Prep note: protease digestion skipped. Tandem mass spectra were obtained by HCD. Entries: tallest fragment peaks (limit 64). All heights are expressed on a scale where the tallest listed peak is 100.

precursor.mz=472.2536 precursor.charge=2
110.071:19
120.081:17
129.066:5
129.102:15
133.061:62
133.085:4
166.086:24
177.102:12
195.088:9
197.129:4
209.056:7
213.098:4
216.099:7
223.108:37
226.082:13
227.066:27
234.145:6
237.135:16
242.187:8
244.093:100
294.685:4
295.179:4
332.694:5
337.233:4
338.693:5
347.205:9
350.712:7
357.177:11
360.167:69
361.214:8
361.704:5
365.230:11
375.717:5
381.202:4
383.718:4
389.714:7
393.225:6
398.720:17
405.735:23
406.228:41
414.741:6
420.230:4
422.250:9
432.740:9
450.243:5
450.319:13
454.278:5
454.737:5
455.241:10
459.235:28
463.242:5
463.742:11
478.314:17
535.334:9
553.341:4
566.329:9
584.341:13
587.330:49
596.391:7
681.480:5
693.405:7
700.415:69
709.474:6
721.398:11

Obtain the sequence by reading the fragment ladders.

Precursor m/z 472.2536 at 2+ works out to 942.493 Da neutral mass.

y series, read from the C-terminus, beginning at water plus a proton (19.018):
y1 166.086: +147.068 = F
y2 223.108: +57.022 = G
y3 360.167: +137.059 = H
y4 459.235: +99.068 = V
y5 587.330: +128.095 = K
y6 700.415: +113.085 = L/I
Taking the last y ion from MH+ leaves 243.08 = a mass that would fit D + Q, or E + N, or G + W

Stepping through the b ions from the N-terminus, beginning from a proton (1.007):
b2 244.093: +243.086 = a mass that would fit D + Q, or E + N, or G + W
b3 357.177: +113.084 = L/I
b5 584.341: +227.164 = a mass that would fit K + V
b6 721.398: +137.057 = H
MH+ minus water minus the last b ion: 204.09 = a mass that would fit F + G

Sequence with mass gaps: <243.086>LKVHGF. Leu and Ile weigh the same, so both are written L.

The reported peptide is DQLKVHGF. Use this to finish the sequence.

- DQ: calculated 243.086, observed 243.086
The whole peptide comes to 942.492 Da, against 942.493 measured.

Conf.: secure, 99%
Peaks accounted for:
ion	m/z
b2	244.093
y3	360.167
y6	700.415
y5	587.330
y7-NH3++	406.228
y2	223.108
y4	459.235
b2-NH3	227.066
y1	166.086
immonium H	110.071
internal LKVH	478.314
immonium F	120.081
internal VH	237.135
b5	584.341
b2-H2O	226.082
b6	721.398
internal KVH	365.230
precursor-NH3++	463.742
b3	357.177
internal KVHG	422.250
internal HG	195.088
b5-H2O	566.329
internal LK	242.187
b7++	389.714
a6	693.405
a2	216.099
y6++	350.712
y7++	414.741
b7-NH3++	381.202